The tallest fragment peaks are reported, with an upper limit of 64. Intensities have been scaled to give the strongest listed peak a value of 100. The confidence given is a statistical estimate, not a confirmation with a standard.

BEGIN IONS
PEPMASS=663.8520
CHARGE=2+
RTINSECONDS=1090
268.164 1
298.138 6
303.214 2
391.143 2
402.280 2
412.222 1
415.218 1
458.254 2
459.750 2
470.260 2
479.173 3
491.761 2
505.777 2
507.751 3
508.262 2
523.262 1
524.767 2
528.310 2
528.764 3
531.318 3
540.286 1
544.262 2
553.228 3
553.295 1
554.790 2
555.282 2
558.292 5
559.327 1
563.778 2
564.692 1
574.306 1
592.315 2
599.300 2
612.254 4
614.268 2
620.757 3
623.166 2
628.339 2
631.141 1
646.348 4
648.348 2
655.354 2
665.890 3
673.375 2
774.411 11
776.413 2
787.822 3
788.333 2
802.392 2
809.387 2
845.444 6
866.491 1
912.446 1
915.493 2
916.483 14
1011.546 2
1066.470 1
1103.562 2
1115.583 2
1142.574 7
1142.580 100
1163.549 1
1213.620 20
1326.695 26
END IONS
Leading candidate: LAPEAAQDEVRK - firm, 99%
Modified residues: none
Precursor error: -3.4 ppm
Backbone bonds with an ion: 10 of 11
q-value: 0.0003
Source protein: Putative aldolase class 2 protein CC_1201 (CC_1201, Q9A8Z4)
Protein positions: 216-227
Measured neutral mass: 1325.689 Da
Order not shown by the fragments: R11-K12
Matched peaks: 1142.58 = y10; 1326.70 = precursor; 1213.62 = y11; 916.48 = y8; 774.41 = y6; 845.44 = y7; 298.14 = internal-APE; 646.35 = y5; 531.32 = y4; 402.28 = y3; 628.34 = y5-H2O; 303.21 = y2; 523.26 = y9²⁺; 1163.55 = b11-NH3; 553.30 = b6

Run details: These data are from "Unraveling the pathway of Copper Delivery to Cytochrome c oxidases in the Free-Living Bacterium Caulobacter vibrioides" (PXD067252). The material is from Caulobacter vibrioides NA1000. Experimental condition: strain: NA1000; material: whole cells. The digestion used trypsin. Data were collected on timsTOF Pro.